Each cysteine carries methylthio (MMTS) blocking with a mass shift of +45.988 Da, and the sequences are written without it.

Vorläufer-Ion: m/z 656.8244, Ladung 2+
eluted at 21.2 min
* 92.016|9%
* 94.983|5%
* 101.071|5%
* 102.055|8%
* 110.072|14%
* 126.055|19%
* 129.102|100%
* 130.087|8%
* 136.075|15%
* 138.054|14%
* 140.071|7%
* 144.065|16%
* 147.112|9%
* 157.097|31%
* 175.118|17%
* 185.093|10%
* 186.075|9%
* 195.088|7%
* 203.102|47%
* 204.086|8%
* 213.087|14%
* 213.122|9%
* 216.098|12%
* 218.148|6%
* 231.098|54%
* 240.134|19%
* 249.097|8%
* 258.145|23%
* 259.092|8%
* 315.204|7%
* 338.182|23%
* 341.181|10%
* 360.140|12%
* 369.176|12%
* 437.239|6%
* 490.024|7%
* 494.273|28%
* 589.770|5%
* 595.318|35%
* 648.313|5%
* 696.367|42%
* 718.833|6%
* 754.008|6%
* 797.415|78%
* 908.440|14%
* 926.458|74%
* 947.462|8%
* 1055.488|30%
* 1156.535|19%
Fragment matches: 175.12 = y1; 338.18 = y2; 494.27 = y4; 595.32 = y5; 696.37 = y6; 797.42 = y7; 926.46 = y8; 1055.49 = y9; 1156.54 = y10; 157.10 = b2; 258.15 = b3; 908.44 = y8-H2O; 240.13 = b3-H2O; 369.18 = b4-H2O; 129.10 = a2; 648.31 = prec-NH3^2; 185.09 = int TT-H2O; 203.10 = int TT; 213.09 = int TE-H2O; 231.10 = int TE; 259.09 = int EE; 360.14 = int TEE; 102.06 = imm. E; 136.08 = imm. Y
Suggested sequence: GVTEETTTGVYR 0.99
PTMs: none; Precursor error: +2.7 ppm; Bond coverage: 9 of 11; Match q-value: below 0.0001; Precursor neutral mass: 1311.634 Da

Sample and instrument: The proteins underwent trypsin digestion. Tandem mass spectra were obtained on Q Exactive.